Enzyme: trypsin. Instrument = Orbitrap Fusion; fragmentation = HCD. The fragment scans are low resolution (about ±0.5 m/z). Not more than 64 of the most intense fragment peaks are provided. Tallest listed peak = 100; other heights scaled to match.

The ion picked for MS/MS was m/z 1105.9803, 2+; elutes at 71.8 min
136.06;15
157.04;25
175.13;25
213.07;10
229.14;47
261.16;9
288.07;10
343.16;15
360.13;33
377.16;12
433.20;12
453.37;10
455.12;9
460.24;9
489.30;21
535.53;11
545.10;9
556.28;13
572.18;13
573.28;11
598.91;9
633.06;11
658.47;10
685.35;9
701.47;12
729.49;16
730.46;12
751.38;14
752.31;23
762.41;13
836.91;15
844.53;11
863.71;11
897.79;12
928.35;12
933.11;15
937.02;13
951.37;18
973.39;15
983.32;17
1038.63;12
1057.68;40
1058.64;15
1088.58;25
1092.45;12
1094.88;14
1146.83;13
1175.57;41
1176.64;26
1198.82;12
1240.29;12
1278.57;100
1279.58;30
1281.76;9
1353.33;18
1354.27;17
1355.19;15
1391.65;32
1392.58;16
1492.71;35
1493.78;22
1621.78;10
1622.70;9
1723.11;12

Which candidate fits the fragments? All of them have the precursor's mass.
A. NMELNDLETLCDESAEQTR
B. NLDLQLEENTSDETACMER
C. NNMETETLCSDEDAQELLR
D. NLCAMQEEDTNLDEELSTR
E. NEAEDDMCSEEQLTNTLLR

C

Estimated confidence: high
Fragment annotation:
y1: 175.13
y2: 288.07
y5: 658.47
y6: 729.49
y7: 844.53
y8: 973.39
y9: 1088.58
y10: 1175.57
y11: 1278.57
y12: 1391.65
y13: 1492.71
y14: 1621.78
b2: 229.14
b3: 360.13
b4: 489.30
y1-H2O: 157.04
b3-NH3: 343.16
b5-H2O: 572.18
y10 iso1: 1176.64
y11 iso1: 1279.58
y12 iso1: 1392.58
y13 iso1: 1493.78
y14 iso1: 1622.70